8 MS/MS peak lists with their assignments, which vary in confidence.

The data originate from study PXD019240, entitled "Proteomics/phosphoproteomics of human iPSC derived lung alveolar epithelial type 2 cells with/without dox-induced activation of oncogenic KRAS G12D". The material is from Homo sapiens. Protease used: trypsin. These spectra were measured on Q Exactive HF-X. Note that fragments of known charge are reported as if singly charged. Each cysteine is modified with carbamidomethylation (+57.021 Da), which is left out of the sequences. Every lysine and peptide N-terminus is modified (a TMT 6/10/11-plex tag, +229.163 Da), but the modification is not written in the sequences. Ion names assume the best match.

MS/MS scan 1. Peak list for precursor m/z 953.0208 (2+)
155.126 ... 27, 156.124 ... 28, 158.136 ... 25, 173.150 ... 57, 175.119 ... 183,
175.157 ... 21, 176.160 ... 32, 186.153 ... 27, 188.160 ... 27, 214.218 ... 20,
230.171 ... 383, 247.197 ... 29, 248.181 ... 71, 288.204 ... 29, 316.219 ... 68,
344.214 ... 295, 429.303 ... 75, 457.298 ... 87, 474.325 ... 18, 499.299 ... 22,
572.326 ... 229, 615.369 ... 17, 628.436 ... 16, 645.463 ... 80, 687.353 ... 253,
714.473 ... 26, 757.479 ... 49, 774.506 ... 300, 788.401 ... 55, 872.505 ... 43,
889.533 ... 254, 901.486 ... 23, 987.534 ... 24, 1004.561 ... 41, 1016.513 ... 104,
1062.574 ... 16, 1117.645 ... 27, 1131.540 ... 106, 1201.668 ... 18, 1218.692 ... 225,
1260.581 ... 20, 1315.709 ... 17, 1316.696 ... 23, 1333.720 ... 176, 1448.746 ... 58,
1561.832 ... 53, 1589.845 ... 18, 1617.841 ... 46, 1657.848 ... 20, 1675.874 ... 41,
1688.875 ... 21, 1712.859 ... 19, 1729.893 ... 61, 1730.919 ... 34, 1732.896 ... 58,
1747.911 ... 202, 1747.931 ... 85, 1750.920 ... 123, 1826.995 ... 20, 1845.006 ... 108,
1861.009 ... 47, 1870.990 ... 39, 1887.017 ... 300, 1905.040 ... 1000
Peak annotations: y1 175.12 | y2 288.20 | y3 645.46 | y4 774.51 | y5 889.53 | y6 1004.56 | y7 1117.65 | y8 1218.69 | y9 1333.72 | y10 1448.75 | y11 1561.83 | b1 344.21 | b2 457.30 | b3 572.33 | b4 687.35 | b5 788.40 | b6 901.49 | b7 1016.51 | b8 1131.54 | b9 1260.58 | b10 1617.84 | b11 1730.92 | y3-NH3 628.44 | y4-NH3 757.48 | y5-NH3 872.51 | y6-NH3 987.53 | y8-NH3 1201.67 | y9-H2O 1315.71 | y9-NH3 1316.70 | a1 316.22 | a2 429.30 | a10 1589.85 | precursor 1905.04 | cleaved tag 230.17
Peptide call: NLDDTIDDEKLR, almost certain
Mods: only the fixed ones
Calculated monoisotopic mass: 1904.0257 Da

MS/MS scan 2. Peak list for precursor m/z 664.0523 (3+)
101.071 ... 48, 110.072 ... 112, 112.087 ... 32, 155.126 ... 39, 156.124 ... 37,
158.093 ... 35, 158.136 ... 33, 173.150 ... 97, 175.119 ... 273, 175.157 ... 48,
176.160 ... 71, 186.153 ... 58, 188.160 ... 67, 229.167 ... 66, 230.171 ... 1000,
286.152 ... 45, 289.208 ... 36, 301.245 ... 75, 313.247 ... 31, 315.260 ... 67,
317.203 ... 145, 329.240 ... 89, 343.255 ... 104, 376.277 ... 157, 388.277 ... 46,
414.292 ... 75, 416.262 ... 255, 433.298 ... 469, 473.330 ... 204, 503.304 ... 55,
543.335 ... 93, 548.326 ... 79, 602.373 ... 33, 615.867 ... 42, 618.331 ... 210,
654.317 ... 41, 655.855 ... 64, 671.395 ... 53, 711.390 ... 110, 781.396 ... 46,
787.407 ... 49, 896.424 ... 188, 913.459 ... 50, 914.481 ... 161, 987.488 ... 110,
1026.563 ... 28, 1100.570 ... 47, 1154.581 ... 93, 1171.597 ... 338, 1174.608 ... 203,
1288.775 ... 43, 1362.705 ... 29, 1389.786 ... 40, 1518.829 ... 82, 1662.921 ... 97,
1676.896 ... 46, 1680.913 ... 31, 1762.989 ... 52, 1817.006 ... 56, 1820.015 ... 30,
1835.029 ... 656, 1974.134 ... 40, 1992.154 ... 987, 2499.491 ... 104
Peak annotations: y1 376.28 | y2 473.33 | y3 602.37 | b1 329.24 | b3 503.30 | a1 301.25 | a2 388.28 | cleaved tag 230.17
Peptide call: VSSAEGAAKEEPK, highly likely
Mods: only the fixed ones
Calculated monoisotopic mass: 1989.1351 Da
Taxon: Homo sapiens

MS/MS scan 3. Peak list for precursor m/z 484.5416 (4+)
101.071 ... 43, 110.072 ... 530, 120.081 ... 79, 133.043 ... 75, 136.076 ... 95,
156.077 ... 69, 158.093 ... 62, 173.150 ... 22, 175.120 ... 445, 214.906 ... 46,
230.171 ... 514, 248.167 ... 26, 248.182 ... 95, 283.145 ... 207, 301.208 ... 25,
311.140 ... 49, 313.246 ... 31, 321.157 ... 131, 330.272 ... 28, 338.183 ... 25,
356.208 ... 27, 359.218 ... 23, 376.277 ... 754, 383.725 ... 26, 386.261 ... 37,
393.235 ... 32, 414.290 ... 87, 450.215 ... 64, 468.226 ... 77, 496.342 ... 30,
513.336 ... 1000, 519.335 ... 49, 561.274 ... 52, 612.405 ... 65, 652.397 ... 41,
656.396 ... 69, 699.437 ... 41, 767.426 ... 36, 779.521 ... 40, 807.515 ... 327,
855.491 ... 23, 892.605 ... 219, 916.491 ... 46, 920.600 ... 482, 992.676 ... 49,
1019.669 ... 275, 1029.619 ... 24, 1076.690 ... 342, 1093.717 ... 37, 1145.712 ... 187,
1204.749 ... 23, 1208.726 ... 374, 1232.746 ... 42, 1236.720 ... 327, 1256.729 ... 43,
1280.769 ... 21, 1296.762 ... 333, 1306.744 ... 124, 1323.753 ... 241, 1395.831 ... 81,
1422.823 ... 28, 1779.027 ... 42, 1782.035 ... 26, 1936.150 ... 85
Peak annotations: y1 376.28 | y2 513.34 | y3 612.41 | y4 699.44 | y6 916.49 | b1 393.24 | b3 807.52 | b4 920.60 | b5 1019.67 | b6 1076.69 | b7 1236.72 | b8 1323.75 | b9 1422.82 | a3 779.52 | a4 892.61 | a7 1208.73 | immonium H 110.07 | immonium C(cam) 133.04 | immonium Y 136.08 | cleaved tag 230.17
Peptide call: YGKIVGCSVHK, almost certain
Mods: only the fixed ones
Calculated monoisotopic mass: 1934.1380 Da

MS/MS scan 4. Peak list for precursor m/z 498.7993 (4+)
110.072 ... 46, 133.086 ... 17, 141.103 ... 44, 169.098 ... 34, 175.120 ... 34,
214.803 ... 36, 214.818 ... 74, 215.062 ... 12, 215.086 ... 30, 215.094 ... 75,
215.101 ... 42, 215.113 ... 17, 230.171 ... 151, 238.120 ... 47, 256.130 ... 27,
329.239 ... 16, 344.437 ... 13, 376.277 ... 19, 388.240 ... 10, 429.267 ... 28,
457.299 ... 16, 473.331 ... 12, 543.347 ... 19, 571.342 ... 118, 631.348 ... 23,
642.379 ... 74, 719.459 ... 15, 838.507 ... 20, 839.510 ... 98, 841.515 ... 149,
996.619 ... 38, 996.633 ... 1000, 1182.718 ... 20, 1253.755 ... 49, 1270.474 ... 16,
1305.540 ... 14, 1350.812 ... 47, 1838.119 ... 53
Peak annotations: y1 175.12 | y7 996.62 | y9 1182.72 | y10 1253.76 | y11 1350.81 | b2 429.27 | b4 571.34 | b5 642.38 | a4 543.35 | cleaved tag 230.17
Peptide call: AQAAAPASVPAQAPKR, highly likely
Mods: only the fixed ones
Calculated monoisotopic mass: 1991.1682 Da
Taxon: Homo sapiens

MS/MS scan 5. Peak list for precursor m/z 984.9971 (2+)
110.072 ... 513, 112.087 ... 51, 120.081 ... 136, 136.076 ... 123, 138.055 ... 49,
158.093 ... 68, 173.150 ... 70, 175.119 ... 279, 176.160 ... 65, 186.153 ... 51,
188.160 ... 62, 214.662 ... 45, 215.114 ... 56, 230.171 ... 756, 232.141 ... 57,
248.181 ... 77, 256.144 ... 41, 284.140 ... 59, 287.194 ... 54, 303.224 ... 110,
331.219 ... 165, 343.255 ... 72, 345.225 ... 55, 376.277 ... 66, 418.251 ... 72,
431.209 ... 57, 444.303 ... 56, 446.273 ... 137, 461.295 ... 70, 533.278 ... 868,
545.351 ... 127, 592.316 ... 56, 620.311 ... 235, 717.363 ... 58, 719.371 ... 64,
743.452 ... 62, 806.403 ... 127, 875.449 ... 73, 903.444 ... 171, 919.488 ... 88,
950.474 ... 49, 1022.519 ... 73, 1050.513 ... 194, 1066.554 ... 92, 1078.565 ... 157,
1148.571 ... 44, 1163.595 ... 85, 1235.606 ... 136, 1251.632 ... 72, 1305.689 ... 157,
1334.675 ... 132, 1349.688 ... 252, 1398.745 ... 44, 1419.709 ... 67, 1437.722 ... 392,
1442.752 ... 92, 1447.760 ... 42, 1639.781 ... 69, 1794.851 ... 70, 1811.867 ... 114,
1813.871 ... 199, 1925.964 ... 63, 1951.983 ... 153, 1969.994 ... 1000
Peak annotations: y1 175.12 | y2 232.14 | y3 345.23 | y4 446.27 | y7 719.37 | y8 806.40 | y9 919.49 | y10 1066.55 | y12 1349.69 | b1 331.22 | b2 418.25 | b3 533.28 | b4 620.31 | b5 717.36 | b6 903.44 | b7 1050.51 | b8 1163.60 | y1-NH3 158.09 | y2-NH3 215.11 | y11-NH3 1235.61 | a1 303.22 | a4 592.32 | a6 875.45 | a7 1022.52 | internal PWF 431.21 | immonium R-NH3 112.09 | immonium F 120.08 | cleaved tag 230.17
Peptide call: TSDSPWFLSGSETLGR, almost certain
Mods: only the fixed ones
Calculated monoisotopic mass: 1967.9792 Da
Taxon: Homo sapiens

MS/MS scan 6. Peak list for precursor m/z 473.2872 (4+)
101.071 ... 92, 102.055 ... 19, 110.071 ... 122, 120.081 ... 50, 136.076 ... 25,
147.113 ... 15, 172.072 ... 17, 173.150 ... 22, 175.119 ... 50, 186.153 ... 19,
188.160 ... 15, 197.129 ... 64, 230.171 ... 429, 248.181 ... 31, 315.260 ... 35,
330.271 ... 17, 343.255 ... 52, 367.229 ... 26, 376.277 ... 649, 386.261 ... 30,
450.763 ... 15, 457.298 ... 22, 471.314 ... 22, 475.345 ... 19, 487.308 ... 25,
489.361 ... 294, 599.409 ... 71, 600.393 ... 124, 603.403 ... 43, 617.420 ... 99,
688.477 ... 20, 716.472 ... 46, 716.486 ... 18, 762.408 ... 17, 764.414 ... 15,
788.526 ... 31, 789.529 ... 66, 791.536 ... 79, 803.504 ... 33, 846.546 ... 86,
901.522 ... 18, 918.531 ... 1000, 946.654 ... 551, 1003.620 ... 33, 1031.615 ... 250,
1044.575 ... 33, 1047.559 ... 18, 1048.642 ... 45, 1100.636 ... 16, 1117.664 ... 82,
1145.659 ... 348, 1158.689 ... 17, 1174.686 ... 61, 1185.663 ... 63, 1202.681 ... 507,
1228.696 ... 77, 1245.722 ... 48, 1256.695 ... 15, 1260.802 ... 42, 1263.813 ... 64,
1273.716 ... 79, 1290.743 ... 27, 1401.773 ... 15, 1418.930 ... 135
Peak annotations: y1 376.28 | y2 489.36 | y3 617.42 | b2 716.47 | b3 803.50 | b4 918.53 | b5 1031.62 | b6 1145.66 | b7 1202.68 | b8 1273.72 | b9 1401.77 | y3-H2O 599.41 | y3-NH3 600.39 | b4-H2O 2+ 450.76 | b7-NH3 1185.66 | b8-NH3 1256.70 | a2 688.48 | a5 1003.62 | a6 1117.66 | a7 1174.69 | a8 1245.72 | internal NG 172.07 | immonium Q 101.07 | immonium E 102.06 | cleaved tag 230.17
Peptide call: KESDLNGAQIK, almost certain
Mods: only the fixed ones
Calculated monoisotopic mass: 1889.1191 Da
Taxon: Homo sapiens

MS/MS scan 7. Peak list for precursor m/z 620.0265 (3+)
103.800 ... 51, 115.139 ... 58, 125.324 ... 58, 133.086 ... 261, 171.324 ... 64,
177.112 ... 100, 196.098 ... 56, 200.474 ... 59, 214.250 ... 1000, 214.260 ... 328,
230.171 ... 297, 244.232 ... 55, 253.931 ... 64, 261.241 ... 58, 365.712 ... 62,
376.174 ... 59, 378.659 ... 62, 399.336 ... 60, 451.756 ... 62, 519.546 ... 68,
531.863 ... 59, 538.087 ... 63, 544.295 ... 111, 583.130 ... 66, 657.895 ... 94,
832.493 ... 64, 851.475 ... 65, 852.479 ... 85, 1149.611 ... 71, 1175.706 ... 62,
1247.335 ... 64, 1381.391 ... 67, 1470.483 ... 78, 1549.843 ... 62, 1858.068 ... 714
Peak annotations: y9 2+ 657.90 | b4 544.30 | precursor 1858.07 | cleaved tag 230.17
Peptide call: AAGDGGSGPPEKK, about even

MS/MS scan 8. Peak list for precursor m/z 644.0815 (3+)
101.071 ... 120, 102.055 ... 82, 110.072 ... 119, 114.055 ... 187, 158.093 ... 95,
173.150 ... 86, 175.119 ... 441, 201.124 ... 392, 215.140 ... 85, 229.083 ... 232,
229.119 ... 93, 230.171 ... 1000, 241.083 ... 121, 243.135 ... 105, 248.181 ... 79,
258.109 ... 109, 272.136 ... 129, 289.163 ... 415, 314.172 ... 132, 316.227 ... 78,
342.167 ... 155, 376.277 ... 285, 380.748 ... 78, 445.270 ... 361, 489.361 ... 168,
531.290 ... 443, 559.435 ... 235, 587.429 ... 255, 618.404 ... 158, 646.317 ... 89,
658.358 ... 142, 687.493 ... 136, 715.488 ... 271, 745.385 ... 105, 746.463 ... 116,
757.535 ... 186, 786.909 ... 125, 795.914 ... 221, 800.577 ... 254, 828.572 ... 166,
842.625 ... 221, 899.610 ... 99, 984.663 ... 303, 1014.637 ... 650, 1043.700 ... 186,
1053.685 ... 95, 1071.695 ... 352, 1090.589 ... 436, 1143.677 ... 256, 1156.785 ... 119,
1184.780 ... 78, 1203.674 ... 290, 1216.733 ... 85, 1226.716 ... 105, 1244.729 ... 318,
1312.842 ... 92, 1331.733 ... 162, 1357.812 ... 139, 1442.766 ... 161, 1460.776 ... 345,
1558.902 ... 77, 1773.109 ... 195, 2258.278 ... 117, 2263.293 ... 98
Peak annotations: y1 376.28 | y2 489.36 | y3 618.40 | y4 746.46 | b1 587.43 | b3 757.54 | b5 984.66 | b6 1071.70 | b7 1184.78 | b8 1312.84 | b6-H2O 1053.69 | a1 559.44 | a6 1043.70 | a7 1156.79 | immonium Q 101.07 | immonium E 102.06 | cleaved tag 230.17
Peptide call: KLGINSLQELK, almost certain
Mods: only the fixed ones
Calculated monoisotopic mass: 1929.2231 Da
Taxon: Homo sapiens